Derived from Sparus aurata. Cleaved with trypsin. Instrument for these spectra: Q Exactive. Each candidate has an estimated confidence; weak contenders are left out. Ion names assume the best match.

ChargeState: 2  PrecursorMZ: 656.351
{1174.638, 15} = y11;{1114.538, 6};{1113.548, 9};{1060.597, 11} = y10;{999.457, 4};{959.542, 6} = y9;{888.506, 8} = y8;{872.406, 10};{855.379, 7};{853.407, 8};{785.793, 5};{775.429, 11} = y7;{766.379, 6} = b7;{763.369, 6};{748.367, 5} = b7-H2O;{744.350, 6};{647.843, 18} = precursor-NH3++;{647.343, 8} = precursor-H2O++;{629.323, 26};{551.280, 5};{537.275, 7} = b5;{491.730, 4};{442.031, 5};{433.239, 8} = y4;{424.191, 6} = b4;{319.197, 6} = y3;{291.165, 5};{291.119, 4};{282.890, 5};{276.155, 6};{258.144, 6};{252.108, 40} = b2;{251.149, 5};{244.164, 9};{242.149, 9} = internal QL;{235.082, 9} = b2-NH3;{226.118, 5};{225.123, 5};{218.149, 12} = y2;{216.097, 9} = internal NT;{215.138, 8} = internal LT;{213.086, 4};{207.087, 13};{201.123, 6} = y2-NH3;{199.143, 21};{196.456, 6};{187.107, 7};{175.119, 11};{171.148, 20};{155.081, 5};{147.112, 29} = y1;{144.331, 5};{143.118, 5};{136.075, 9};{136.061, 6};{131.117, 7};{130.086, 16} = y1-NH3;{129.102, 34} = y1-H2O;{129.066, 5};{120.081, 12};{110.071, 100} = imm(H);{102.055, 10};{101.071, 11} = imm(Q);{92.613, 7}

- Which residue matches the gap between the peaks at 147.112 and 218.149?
  The two peaks differ by 71.037; this matches alanine (A), residue mass 71.037.

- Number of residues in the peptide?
  The peptide has 12 residues.

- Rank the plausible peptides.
  HNTALTQLNTAK
Estimated confidence: 0.99
Other possibilities: none close

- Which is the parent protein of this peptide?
  Structural maintenance of chromosomes protein (SMC4, A0A671UXY6), residues 536 to 547.

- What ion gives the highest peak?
  The peak at m/z 110.071 is the ion imm(H), which here means the immonium ion of histidine.

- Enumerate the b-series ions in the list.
  b2, b4, b5 and b7.

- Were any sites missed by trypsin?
  None present.